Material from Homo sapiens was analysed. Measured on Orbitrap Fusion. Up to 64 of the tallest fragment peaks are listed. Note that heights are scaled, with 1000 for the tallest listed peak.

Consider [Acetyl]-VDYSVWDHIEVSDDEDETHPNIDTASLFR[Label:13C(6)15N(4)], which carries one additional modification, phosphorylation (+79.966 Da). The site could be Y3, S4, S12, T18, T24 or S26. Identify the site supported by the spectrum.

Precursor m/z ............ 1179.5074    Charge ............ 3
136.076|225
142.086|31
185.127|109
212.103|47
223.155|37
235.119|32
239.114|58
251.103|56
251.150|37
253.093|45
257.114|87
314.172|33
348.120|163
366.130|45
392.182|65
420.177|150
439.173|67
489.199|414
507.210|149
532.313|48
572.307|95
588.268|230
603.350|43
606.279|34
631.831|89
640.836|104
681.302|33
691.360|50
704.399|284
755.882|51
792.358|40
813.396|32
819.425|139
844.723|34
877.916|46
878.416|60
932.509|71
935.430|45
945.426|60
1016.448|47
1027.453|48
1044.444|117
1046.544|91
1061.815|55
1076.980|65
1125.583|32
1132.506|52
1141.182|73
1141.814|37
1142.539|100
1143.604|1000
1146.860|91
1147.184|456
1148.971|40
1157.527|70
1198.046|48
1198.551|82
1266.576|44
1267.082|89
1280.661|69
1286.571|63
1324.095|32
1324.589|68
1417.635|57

Placement on S12 fits y12++ at 691.360, y13++ at 755.882 and y15++ at 877.916; placement on T18 does not. When tested against b4 at 507.210, b8 at 1044.444 and b9 at 1157.527, the placement at S12 holds and the placement at S4 does not. Judged by b3 at 420.177, b4 at 507.210 and b8 at 1044.444, the fit is to S12 and not to Y3. [Acetyl]-VDYSVWDHIEVS[Phospho]DDEDETHPNIDTASLFR[Label:13C(6)15N(4)], modified at S12.

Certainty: high, 99%
Assignments: 1143.60 (y10); 489.20 (b4-H2O); 704.40 (y6); 588.27 (b5-H2O); 136.08 (imm(Y)); 348.12 (int(DYS-H2O)); 420.18 (b3); 507.21 (b4); 819.43 (y7); 1044.44 (b8); 185.13 (y1); 640.84 (y11++); 572.31 (y10++); 1146.86 (p-H3PO4+++); 1046.54 (y9); 1267.08 (y22-H3PO4++ M+1); 631.83 (y11-H2O++); 257.11 (b2); 1198.55 (y21-H3PO4++ M+1); 932.51 (y8); 1157.53 (b9); 1280.66 (y11); 1324.59 (y23-H3PO4++ M+1); 439.17 (int(WDH)); 1076.98 (y19-H3PO4++); 392.18 (a3); 1286.57 (b10); 878.42 (y15++ M+1); 239.11 (int(TH)); 251.10 (int(YS)); 755.88 (y13++); 691.36 (y12++); 1027.45 (y18-H3PO4++); 1198.05 (y21-H3PO4++); 532.31 (y4); 1016.45 (a8); 212.10 (int(PN)); 877.92 (y15++); 366.13 (int(DYS)); 935.43 (y16++); 253.09 (int(DH)); 1266.58 (y22-H3PO4++); 603.35 (y5); 792.36 (b6); 251.15 (int(HI)); 223.16 (int(HI-CO)); 606.28 (b5); 1324.10 (y23-H3PO4++); 813.40 (y14++); 235.12 (int(HP)); 142.09 (b1)